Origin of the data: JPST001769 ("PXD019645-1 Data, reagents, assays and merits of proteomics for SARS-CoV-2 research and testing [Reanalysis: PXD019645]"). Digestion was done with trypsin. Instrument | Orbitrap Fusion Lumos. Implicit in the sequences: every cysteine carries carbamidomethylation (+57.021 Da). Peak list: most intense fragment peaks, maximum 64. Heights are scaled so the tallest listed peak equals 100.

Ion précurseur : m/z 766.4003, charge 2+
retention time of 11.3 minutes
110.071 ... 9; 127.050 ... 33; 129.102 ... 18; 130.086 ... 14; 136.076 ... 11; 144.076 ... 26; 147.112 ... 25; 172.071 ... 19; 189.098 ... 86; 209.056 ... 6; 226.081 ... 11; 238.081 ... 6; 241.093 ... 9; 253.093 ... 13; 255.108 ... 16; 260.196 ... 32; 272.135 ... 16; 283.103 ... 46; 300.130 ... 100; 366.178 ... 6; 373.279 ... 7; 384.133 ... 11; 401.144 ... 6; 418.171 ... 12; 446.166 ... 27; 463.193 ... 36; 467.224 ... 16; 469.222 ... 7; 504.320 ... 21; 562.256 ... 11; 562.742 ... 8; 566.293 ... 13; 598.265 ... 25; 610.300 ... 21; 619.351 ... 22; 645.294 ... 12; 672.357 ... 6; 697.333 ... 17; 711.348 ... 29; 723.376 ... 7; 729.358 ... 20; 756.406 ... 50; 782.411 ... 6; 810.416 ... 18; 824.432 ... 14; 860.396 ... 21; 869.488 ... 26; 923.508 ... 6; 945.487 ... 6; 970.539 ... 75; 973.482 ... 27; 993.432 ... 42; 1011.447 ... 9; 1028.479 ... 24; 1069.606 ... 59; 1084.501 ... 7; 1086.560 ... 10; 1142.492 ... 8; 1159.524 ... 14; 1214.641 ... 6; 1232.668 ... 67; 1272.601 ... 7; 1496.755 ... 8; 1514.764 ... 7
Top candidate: no confident match
Precursor neutral mass: 1530.786 Da